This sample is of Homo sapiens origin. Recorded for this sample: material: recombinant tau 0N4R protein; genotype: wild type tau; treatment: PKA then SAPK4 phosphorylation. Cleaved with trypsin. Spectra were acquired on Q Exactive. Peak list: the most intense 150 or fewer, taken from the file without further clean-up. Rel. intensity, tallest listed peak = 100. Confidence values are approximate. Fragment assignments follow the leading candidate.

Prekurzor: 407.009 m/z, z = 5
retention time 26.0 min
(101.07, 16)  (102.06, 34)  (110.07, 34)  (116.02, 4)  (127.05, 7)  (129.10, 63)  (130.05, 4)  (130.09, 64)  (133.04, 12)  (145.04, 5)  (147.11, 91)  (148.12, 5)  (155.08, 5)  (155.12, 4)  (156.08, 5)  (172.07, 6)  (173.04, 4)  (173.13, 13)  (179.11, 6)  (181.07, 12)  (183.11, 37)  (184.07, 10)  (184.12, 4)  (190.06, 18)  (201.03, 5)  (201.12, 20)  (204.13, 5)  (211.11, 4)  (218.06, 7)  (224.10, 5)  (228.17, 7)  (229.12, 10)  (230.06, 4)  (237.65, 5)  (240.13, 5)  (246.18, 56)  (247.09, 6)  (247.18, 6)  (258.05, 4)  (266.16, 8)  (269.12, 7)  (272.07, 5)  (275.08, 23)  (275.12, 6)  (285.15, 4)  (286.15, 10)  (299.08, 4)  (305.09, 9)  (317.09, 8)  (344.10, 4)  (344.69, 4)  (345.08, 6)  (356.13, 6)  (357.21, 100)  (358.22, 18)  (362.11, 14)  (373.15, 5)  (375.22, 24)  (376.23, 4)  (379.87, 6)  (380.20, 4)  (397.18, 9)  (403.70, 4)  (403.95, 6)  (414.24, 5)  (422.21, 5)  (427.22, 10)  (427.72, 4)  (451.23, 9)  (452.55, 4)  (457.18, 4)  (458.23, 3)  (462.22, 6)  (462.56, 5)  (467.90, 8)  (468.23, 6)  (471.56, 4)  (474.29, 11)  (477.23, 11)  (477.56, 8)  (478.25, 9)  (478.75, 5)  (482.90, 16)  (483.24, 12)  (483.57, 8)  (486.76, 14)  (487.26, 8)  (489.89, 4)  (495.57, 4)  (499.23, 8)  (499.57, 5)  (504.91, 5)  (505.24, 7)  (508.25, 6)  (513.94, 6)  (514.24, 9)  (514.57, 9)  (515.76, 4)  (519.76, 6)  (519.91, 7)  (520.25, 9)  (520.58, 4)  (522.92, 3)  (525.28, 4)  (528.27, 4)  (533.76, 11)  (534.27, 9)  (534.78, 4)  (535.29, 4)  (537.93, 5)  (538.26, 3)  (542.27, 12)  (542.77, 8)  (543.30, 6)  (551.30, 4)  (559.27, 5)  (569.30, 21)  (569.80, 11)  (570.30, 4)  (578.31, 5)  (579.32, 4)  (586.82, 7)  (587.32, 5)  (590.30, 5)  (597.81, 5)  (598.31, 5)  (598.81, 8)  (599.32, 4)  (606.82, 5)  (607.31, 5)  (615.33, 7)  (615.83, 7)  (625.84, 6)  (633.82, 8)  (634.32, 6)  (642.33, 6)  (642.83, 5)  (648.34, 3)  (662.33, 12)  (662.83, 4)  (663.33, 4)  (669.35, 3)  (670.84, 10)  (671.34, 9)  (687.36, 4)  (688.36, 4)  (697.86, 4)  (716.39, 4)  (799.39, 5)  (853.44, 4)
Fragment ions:
147.11: y1
246.18: y2
375.22: y3
474.29: y4
237.65: y4^2
716.39: y7
218.06: b1
275.08: b2
362.11: b3
458.23: b13^3
477.23: b14^3
519.91: b15^3
129.10: y1-H2O
130.09: y1-NH3
228.17: y2-H2O
357.21: y3-H2O
179.11: y3-H2O^2
853.44: y9-NH3
427.22: y9-NH3^2
344.10: b3-H2O
457.18: b4-H2O
190.06: a1
247.09: a2
155.08: internal PG
172.07: internal GN
173.13: internal SL-CO
183.11: internal SL-H2O
201.12: internal SL
211.11: internal VE-H2O
229.12: internal VE
266.16: internal HK
269.12: internal PGGG
275.12: internal HH
285.15: internal LGN
422.21: internal GNIH
101.07: imm Q
102.06: imm E
110.07: imm H
133.04: imm C(cam)
148.12: y1+i
184.12: internal SL-H2O+i
247.18: y2+i
358.22: y3-H2O+i
376.23: y3+i
427.72: y9-NH3^2+i
477.56: b14^3+i
Sequence: [Carbamidomethyl]-C[Carbamidomethyl]GSLGNIHHKPGGGQVEVK 90%
Formula: C85H139N29O27S | Share of listed intensity explained: 55% | Bond coverage: 10 of 18 | Protein: Microtubule-associated protein tau (MAPT, P10636) | Location: 639-657 | Neutral mass: 2030.009 Da | Order not fixed by the main ion series: L4-G12